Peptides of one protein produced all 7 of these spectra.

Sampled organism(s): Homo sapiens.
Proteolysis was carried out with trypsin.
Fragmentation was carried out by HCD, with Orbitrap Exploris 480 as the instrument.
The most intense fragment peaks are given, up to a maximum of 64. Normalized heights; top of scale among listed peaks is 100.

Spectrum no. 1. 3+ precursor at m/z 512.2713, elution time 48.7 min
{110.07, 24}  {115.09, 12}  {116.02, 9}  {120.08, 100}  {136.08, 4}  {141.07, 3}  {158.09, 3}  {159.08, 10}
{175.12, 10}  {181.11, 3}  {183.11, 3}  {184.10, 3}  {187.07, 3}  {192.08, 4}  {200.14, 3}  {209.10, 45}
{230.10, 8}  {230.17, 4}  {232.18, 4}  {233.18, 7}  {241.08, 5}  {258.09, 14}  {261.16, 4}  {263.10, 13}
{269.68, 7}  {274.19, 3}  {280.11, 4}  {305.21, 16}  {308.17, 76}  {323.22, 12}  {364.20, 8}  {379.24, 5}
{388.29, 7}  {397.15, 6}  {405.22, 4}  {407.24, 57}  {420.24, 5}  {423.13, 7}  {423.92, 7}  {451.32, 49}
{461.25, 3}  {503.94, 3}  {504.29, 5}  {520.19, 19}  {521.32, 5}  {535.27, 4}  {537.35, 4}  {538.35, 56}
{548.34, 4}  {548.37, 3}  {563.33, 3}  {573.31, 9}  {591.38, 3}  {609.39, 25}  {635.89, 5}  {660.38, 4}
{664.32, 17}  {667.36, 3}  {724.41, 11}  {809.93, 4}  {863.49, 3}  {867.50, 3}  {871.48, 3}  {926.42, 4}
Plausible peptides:
1. AHVVPC[Carbamidomethyl]FDASK[TMTpro] 99%
Fragment matches: {"110.07": "H immonium", "120.08": "F immonium", "141.07": "internal AS-H2O", "159.08": "internal AS", "181.11": "a2", "187.07": "internal DA", "209.10": "b2", "230.10": "internal PC[Carbamidomethyl]-CO", "258.09": "internal PC[Carbamidomethyl]", "261.16": "y2-NH3++", "263.10": "internal FD", "269.68": "y2++", "305.21": "cleaved tag", "308.17": "b3", "379.24": "a4", "407.24": "b4", "423.13": "internal C[Carbamidomethyl]FD", "451.32": "y1", "504.29": "b5", "520.19": "internal PC[Carbamidomethyl]FD", "538.35": "y2", "591.38": "y3-H2O", "609.39": "y3", "664.32": "b6", "724.41": "y4", "871.48": "y5", "926.42": "b8"}

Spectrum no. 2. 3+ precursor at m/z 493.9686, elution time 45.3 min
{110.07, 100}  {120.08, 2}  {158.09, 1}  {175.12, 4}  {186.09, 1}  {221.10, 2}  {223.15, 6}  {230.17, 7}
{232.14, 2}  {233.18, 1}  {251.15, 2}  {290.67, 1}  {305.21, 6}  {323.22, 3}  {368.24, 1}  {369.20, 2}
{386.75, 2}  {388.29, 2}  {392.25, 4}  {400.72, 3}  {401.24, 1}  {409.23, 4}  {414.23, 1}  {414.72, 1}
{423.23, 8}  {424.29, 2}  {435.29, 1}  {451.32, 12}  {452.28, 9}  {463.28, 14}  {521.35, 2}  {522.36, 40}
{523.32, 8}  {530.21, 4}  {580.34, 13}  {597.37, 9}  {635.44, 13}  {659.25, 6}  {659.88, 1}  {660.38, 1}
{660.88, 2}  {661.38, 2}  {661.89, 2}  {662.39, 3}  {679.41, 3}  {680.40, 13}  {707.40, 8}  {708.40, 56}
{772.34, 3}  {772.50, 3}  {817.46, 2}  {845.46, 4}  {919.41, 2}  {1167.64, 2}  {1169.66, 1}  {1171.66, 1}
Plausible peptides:
1. [TMTpro]-FAGQHIAK[TMTpro] 99%
Fragment matches: {"110.07": "H immonium", "120.08": "F immonium", "158.09": "internal GQ-CO", "186.09": "internal GQ", "223.15": "internal HI-CO", "251.15": "internal HI", "305.21": "cleaved tag", "386.75": "y4++", "414.23": "b5-H2O++", "414.72": "b5-NH3++", "423.23": "b5++", "424.29": "a1", "451.32": "y1", "452.28": "b1", "522.36": "y2", "523.32": "b2", "580.34": "b3", "635.44": "y3", "680.40": "a4", "708.40": "b4", "772.50": "y4", "817.46": "a5", "845.46": "b5"}

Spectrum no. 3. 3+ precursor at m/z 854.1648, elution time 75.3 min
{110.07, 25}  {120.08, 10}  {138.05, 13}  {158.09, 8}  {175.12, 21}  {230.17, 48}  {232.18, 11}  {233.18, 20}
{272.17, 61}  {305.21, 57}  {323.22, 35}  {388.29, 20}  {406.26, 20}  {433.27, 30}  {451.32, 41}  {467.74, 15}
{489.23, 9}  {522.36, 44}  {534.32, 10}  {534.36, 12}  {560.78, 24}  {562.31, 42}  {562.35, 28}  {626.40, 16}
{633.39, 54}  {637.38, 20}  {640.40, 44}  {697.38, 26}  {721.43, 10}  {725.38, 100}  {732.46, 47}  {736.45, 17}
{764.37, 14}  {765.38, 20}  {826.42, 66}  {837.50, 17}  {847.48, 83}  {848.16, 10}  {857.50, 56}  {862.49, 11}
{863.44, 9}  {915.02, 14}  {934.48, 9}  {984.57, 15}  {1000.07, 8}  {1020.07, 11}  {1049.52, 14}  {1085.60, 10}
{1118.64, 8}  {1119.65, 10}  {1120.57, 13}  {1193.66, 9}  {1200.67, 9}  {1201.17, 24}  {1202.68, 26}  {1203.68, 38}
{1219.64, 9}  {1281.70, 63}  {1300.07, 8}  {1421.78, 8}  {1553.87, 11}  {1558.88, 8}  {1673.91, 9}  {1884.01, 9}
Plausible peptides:
1. [TMTpro]-TGVAVN[Deamidated]K[TMTpro]PAEFTVDAK[TMTpro] 99%
Fragment matches: {"120.08": "F immonium", "305.21": "cleaved tag", "406.26": "b1", "451.32": "y1", "522.36": "y2", "534.36": "a3", "562.35": "b3", "633.39": "b4", "637.38": "y3", "640.40": "b7++", "732.46": "b5", "736.45": "y4", "837.50": "y5", "847.48": "b6", "848.16": "p-H2O+++", "857.50": "y10++", "862.49": "b11++", "915.02": "y11++", "984.57": "y6", "1000.07": "y13++", "1020.07": "b14++", "1281.70": "y9"}

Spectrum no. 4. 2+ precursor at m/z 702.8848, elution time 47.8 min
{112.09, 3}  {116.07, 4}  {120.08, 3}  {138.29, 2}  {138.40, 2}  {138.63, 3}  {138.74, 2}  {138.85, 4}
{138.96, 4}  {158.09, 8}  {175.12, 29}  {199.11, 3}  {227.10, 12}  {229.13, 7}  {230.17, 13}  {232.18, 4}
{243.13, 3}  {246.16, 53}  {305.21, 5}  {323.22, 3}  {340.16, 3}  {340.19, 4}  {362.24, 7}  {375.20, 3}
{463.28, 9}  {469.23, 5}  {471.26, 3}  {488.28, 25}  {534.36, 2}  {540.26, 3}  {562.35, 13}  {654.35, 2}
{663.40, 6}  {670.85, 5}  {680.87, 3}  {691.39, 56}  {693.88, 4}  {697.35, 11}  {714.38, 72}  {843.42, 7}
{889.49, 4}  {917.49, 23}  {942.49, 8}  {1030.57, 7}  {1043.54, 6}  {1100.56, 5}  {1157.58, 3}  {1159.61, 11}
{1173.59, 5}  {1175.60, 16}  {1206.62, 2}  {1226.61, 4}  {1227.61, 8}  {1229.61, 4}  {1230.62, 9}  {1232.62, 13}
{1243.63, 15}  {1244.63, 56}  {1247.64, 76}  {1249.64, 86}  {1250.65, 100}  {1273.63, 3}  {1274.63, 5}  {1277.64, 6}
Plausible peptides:
1. [TMTpro]-GTVEPQ[Deamidated]LEAR 98%
Fragment matches: {"112.09": "R-NH3 immonium", "158.09": "y1-NH3", "175.12": "y1", "199.11": "internal EP-CO", "227.10": "internal EP", "229.13": "y2-NH3", "243.13": "internal Q[Deamidated]L", "246.16": "y2", "305.21": "cleaved tag", "340.19": "internal PQ[Deamidated]L", "362.24": "b1", "375.20": "y3", "463.28": "b2", "469.23": "internal EPQ[Deamidated]L", "471.26": "y4-NH3", "488.28": "y4", "534.36": "a3", "540.26": "internal PQ[Deamidated]LEA", "562.35": "b3", "663.40": "a4", "691.39": "b4", "693.88": "p-H2O++", "697.35": "y6-NH3", "714.38": "y6", "843.42": "y7", "889.49": "a6", "917.49": "b6", "942.49": "y8", "1030.57": "b7", "1043.54": "y9", "1159.61": "b8"}

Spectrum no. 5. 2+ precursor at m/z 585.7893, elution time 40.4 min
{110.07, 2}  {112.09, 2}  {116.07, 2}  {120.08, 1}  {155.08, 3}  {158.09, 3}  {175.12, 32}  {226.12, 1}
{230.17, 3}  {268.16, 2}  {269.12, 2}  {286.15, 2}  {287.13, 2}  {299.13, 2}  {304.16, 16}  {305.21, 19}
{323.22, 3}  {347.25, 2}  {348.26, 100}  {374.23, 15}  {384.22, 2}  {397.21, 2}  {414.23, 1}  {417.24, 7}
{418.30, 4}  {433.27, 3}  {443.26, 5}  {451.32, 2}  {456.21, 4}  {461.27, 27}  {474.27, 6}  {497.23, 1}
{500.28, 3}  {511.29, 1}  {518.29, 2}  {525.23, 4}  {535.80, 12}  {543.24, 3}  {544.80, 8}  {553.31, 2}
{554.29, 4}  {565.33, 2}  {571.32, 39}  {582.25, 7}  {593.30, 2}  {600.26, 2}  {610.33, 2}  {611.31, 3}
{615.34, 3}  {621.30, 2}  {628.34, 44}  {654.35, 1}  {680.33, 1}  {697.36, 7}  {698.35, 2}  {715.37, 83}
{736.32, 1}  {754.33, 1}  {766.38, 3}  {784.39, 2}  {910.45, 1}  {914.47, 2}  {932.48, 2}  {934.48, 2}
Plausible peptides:
1. [TMTpro]-C[Trioxidation]SGPGLER 90%
Fragment matches: {"112.09": "R-NH3 immonium", "155.08": "internal GP", "158.09": "y1-NH3", "175.12": "y1", "268.16": "internal PGL", "286.15": "y2-H2O", "287.13": "y2-NH3", "299.13": "internal SGPG", "304.16": "y2", "305.21": "cleaved tag", "397.21": "internal PGLE", "417.24": "y3", "456.21": "b1", "474.27": "y4", "525.23": "b2-H2O", "543.24": "b2", "553.31": "y5-H2O", "554.29": "y5-NH3", "571.32": "y5", "582.25": "b3-H2O", "600.26": "b3", "610.33": "y6-H2O", "611.31": "y6-NH3", "628.34": "y6", "697.36": "y7-H2O", "698.35": "y7-NH3", "715.37": "y7", "736.32": "b5-H2O", "754.33": "b5"}

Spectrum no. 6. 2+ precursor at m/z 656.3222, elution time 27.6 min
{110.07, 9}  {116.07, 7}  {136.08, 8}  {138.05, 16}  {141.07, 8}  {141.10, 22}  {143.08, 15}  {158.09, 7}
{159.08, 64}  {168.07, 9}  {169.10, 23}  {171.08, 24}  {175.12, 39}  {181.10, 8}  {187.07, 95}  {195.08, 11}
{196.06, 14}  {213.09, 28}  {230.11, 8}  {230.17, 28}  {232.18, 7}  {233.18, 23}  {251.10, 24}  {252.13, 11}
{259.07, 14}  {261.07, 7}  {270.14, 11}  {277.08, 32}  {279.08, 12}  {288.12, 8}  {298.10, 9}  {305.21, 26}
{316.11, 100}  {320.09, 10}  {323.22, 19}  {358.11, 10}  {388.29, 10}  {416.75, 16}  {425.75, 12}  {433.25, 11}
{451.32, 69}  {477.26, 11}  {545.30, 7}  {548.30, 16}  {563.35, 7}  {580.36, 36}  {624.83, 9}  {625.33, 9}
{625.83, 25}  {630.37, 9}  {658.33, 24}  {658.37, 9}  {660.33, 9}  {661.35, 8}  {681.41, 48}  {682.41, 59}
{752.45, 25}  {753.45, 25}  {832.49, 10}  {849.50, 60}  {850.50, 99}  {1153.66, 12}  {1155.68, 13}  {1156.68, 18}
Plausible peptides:
1. DAEM[Oxidation]PATEK[TMTpro] 98%
Fragment matches: {"159.08": "a2", "187.07": "b2", "252.13": "internal PAT-H2O", "270.14": "internal PAT", "288.12": "a3", "298.10": "b3-H2O", "305.21": "cleaved tag", "316.11": "b3", "451.32": "y1", "580.36": "y2", "681.41": "y3", "752.45": "y4", "849.50": "y5"}

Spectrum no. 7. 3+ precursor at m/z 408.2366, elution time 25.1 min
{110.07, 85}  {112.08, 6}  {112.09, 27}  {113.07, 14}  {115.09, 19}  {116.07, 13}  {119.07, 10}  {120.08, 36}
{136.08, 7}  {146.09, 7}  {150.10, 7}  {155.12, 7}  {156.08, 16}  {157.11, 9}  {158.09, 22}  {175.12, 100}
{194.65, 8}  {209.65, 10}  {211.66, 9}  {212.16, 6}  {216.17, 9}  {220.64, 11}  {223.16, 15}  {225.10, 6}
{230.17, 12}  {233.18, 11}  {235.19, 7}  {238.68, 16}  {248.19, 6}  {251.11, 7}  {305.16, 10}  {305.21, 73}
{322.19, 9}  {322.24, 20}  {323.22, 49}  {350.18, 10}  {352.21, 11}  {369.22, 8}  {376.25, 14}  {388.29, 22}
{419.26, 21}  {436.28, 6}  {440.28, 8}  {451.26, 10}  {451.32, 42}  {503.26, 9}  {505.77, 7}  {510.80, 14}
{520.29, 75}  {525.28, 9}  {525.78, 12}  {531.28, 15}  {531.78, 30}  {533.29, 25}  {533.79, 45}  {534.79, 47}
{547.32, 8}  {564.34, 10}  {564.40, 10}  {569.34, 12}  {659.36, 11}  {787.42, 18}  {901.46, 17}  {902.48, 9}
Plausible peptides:
1. [TMTpro]-NQRPTFR 98%
Fragment matches: {"112.09": "R-NH3 immonium", "120.08": "F immonium", "157.11": "y1-H2O", "158.09": "y1-NH3", "175.12": "y1", "305.16": "y2-NH3", "305.21": "cleaved tag", "322.19": "y2", "352.21": "b3++", "419.26": "b1", "451.26": "b5++", "503.26": "y4-NH3", "520.29": "y4", "547.32": "b2", "659.36": "y5-NH3", "787.42": "y6-NH3"}

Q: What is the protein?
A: Filamin-A (FLNA, P21333).